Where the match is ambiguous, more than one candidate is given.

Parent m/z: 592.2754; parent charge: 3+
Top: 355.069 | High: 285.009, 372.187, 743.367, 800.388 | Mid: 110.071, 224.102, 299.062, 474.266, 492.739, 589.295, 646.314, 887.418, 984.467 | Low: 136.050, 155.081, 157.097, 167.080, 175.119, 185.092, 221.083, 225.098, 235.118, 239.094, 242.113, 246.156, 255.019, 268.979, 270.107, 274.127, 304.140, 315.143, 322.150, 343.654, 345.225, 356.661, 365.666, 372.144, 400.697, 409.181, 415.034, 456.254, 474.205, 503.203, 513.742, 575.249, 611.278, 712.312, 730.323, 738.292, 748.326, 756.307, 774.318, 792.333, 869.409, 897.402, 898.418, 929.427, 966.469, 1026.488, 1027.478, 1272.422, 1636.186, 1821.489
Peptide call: (carb)-HPSHSTTPSGPGDEVAR
P(correct): 0.99
Theoretical neutral mass: 1773.8030 Da
Error: +0.7 ppm
Intensity explained: 57%
Species: Homo sapiens
Order taken from the database: H1-T7
What each peak is: [(743.367, "y7"), (800.388, "y8"), (372.187, "y7 2+"), (646.314, "y6"), (474.266, "y4"), (887.418, "y9"), (110.071, "Imm-H"), (984.467, "y10"), (492.739, "y10 2+"), (589.295, "y5"), (224.102, "internal PSG-H2O"), (345.225, "y3"), (175.119, "y1"), (157.097, "internal PS-CO"), (966.469, "y10-H2O"), (167.080, "internal PS-H2O"), (270.107, "internal PGD"), (304.140, "internal PSH-H2O"), (225.098, "internal SH"), (185.092, "internal PS"), (869.409, "y9-H2O"), (155.081, "internal GP"), (246.156, "y2"), (409.181, "internal PSHS"), (400.697, "y8 2+"), (242.113, "internal PSG"), (611.278, "internal PSHSTT"), (322.150, "internal PSH"), (456.254, "y4-H2O")]

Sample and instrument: Source organism: Homo sapiens. The proteins were cleaved with trypsin. Peptides were fragmented with HCD.